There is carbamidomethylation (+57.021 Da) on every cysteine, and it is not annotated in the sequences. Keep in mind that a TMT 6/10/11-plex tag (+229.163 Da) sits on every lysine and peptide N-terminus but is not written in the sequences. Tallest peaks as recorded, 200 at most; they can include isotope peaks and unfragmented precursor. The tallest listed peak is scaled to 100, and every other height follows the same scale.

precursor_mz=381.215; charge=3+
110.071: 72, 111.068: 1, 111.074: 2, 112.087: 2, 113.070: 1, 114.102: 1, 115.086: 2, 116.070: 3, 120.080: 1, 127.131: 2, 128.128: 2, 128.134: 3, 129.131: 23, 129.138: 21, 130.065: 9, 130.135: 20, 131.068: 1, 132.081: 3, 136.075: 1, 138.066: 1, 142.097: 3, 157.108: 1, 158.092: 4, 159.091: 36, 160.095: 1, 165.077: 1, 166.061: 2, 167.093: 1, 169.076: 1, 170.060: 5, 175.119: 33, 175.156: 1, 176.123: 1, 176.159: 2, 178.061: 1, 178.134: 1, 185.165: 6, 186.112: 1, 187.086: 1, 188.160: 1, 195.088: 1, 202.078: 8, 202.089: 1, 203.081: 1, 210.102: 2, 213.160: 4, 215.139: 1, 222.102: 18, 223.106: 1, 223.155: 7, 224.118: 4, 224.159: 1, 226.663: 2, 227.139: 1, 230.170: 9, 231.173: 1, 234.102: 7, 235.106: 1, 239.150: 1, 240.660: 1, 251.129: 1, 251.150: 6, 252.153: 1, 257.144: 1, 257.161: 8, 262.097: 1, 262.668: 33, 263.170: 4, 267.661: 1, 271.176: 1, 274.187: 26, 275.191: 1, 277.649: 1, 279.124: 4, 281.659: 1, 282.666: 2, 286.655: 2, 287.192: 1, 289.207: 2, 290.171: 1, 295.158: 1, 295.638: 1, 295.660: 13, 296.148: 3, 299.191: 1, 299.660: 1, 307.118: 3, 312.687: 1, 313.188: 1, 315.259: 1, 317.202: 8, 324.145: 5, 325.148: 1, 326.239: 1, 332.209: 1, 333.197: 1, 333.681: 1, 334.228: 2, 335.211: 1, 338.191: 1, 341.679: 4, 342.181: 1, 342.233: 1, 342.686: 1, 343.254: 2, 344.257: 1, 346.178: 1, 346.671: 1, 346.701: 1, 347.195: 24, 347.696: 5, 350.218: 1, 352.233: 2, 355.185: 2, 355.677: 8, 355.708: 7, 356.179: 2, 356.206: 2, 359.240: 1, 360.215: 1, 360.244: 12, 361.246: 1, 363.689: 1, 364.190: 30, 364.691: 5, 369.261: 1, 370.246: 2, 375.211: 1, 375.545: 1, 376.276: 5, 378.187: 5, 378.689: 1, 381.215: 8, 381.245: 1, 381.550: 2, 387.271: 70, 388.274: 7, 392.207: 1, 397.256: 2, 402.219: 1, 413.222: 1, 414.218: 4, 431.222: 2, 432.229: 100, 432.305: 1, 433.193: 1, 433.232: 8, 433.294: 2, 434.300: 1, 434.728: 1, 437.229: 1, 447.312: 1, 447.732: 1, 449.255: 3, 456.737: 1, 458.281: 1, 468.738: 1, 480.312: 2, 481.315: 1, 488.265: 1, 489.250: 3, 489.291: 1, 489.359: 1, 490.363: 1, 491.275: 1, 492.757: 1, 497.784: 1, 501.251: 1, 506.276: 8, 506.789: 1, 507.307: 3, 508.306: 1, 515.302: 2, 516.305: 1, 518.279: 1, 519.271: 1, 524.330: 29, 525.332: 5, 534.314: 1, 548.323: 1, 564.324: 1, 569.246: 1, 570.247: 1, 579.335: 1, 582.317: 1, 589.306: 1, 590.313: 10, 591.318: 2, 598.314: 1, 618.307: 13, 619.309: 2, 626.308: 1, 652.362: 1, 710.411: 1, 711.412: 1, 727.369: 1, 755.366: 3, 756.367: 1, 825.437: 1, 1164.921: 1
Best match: SDWHIVR, 99%
Modifications: only the fixed ones; Formula: C49[13C]4H81N14[15N]O13; Bonds covered: 6 of 6
Assignments: 110.071 is Imm-H, 111.074 is Imm-H 13C, 112.087 is Imm-R-17, 127.131 is reporter, 128.128 is reporter, 128.134 is reporter, 129.131 is reporter, 129.138 is reporter, 130.135 is reporter, 157.108 is y1-18, 158.092 is y1-17, 159.091 is Imm-W, 160.095 is Imm-W 13C, 175.119 is y1, 176.123 is y1 13C, 185.165 is int IV-28, 213.160 is int IV, 223.155 is int HI-28, 224.159 is int HI-28 13C, 230.170 is cleaved tag, 231.173 is cleaved tag 13C, 251.150 is int HI, 252.153 is int HI 13C, 257.161 is y2-17, 262.668 is y4^2, 263.170 is y4^2 13C, 274.187 is y2, 275.191 is y2 13C, 289.207 is a1, 296.148 is int WH-28, 317.202 is b1, 324.145 is int WH, 325.148 is int WH 13C, 347.195 is y5-17^2, 347.696 is y5-17^2 13C, 350.218 is int HIV, 355.708 is y5^2, 356.206 is y5^2 13C, 369.261 is y3-18, 370.246 is y3-17, 375.211 is prec-18^3, 375.545 is prec-18^3 13C, 378.187 is b4^2, 378.689 is b4^2 13C, 381.215 is prec^3, 381.550 is prec^3 13C, 387.271 is y3, 388.274 is y3 13C, 413.222 is y6^2, 414.218 is b2-18, 432.229 is b2, 433.232 is b2 13C, 434.728 is b5^2, 437.229 is int WHI, 507.307 is y4-17, 508.306 is y4-17 13C, 524.330 is y4, 525.332 is y4 13C, 590.313 is a3, 591.318 is a3 13C, 618.307 is b3, 619.309 is b3 13C, 710.411 is y5, 711.412 is y5 13C, 727.369 is a4, 755.366 is b4, 756.367 is b4 13C, 825.437 is y6

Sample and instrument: Organism of origin: Chryseobacterium sp. P567. Conditions of this sample: strain: WX1; material: cells; time: 24 h; medium: doxycycline degradation medium. The digestion used trypsin. These are HCD spectra acquired on Orbitrap Exploris 480.